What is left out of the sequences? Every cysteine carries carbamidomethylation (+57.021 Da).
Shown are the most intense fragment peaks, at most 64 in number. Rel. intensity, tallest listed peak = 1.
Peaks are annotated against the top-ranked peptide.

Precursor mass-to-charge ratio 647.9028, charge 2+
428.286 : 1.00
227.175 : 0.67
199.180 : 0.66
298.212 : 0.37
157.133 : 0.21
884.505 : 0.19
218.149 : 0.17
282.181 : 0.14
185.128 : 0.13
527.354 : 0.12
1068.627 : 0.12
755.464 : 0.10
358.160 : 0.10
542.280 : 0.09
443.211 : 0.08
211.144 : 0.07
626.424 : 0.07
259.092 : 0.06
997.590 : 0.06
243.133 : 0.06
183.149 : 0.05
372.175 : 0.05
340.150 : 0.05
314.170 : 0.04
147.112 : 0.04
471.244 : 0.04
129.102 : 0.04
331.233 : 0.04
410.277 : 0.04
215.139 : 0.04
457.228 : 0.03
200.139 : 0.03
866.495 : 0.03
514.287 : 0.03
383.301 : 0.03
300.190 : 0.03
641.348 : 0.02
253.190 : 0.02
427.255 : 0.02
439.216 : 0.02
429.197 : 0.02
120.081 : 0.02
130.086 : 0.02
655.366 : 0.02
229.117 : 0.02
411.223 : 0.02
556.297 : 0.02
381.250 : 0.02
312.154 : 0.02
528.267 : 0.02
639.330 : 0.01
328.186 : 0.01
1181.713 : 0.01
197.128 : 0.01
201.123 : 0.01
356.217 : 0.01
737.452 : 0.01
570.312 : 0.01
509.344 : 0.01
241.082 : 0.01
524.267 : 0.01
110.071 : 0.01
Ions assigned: {"y1 +K": 147.112, "y2 +A": 218.149, "y3 +L": 331.233, "y4 +P": 428.286, "y5 +V": 527.354, "y6 +V": 626.424, "y7 +E": 755.464, "y8 +E": 884.505, "y9 +I": 997.590, "y10 +A": 1068.627, "y11 +L": 1181.713, "b2 +IL": 227.175, "b3 +A": 298.212, "y1-18": 129.102, "y1-17": 130.086, "y2-18": 200.139, "y2-17": 201.123, "y4-18": 410.277, "y7-18": 737.452, "y8-18": 866.495, "a2": 199.180, "internal LA-28": 157.133, "internal PL-28": 183.149, "internal LA": 185.128, "internal VP": 197.128, "internal PL": 211.144, "internal IE-28": 215.139, "internal EV": 229.117, "internal EE-18": 241.082, "internal IE": 243.133, "internal EE": 259.092, "internal PLA": 282.181, "internal AIE": 314.170, "internal EVV": 328.186, "internal EEV-18": 340.150, "internal EEV": 358.160, "internal IEE": 372.175, "internal VPLA": 381.250, "internal LAIE": 427.255, "internal AIEE": 443.211, "internal EEVV": 457.228, "internal IEEV": 471.244}
Best match: ILAIEEVVPLAK
Estimated confidence: 99%
Modifications: none; Explained intensity: 92%; Backbone bonds with an ion: 11 of 11; Protein: RING-type E3 ubiquitin transferase (LOC118268559, A0A9R0D421); Residues: 324-335; Species: Spodoptera frugiperda; Stretches of unproven order: none

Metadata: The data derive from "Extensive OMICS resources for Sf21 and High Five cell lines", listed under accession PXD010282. The study's record names Spodoptera frugiperda and Trichoplusia ni. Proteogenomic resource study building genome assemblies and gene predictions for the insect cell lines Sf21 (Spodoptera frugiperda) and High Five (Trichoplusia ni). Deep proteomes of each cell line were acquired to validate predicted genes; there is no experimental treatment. Experimental condition: strain: Sf21; material: cells; extract: tryptic peptides, high pH reversed-phase prefractionated; method: MaxQuant Andromeda peak list, HCD FTMS. The protease here was trypsin. Charge deconvolution was applied to those fragments whose charge was readable.